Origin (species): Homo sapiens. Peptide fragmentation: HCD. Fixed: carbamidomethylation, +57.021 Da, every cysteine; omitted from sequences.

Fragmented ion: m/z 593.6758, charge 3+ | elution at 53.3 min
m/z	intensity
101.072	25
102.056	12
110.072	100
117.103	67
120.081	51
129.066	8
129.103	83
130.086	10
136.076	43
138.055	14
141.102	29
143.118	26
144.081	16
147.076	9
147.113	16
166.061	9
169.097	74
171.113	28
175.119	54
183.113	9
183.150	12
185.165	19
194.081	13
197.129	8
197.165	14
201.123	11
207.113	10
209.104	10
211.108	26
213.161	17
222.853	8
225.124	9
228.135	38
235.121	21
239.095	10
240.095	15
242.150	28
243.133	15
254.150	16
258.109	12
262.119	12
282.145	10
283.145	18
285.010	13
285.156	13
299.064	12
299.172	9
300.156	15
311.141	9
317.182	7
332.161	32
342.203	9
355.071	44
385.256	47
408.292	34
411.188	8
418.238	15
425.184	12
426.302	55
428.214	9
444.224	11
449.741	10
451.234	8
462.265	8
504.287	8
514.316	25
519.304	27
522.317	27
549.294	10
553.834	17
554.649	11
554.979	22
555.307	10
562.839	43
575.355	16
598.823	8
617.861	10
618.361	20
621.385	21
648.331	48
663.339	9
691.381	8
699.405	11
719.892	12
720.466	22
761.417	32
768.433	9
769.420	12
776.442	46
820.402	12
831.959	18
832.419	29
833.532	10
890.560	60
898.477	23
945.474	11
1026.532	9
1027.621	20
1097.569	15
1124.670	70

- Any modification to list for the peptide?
  No reportable modification.

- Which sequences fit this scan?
  #1 VQGLEQPHGLVVHPLR	strong

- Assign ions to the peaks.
  imm(H): 110.07
y10+: 1124.67
y8+: 890.56
y1+: 175.12
y3+: 385.26
y14++: 776.44
y10++: 562.84
b2+: 228.14
y4+: 522.32
b2-NH3+: 211.11
imm(Q): 101.07
y9++: 514.32
y5+: 621.39
y9+: 1027.62
y11-NH3++: 618.36
y15-NH3++: 831.96
internal-GLE: 300.16
b3+: 285.16
imm(E): 102.06
internal-GLE-H2O: 282.15
y7+: 833.53
internal-QGL: 299.17
internal-QGLE: 428.21

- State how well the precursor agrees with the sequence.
  Calculated m/z 593.6723 implies an error of +5.9 ppm.

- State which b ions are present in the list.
  b2 and b3.

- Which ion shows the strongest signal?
  Assignment for m/z 110.072: imm(H), i.e. the immonium ion of histidine.